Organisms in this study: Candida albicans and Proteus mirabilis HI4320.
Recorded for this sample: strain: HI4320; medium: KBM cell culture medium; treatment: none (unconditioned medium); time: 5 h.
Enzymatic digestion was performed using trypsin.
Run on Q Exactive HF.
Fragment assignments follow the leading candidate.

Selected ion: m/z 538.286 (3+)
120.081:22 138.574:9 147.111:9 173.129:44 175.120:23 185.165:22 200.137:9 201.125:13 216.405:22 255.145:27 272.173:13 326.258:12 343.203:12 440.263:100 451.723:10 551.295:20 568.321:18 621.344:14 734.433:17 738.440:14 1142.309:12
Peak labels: [(175.120, "y1+ +R"), (272.173, "y2+ +P"), (343.203, "y3+ +A"), (440.263, "y4+ +P"), (568.321, "y5+ +Q"), (738.440, "y7+ +GI"), (201.125, "b2+ +SL"), (255.145, "y2-NH3+"), (551.295, "y5-NH3+"), (173.129, "a2+"), (120.081, "immonium F")]
Peptide call: SLGQFNLDGIQPAPR (99%)
Share of listed intensity explained: 69%
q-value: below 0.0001
Order not shown by the fragments: S1-L2, G3-D8, G9-I10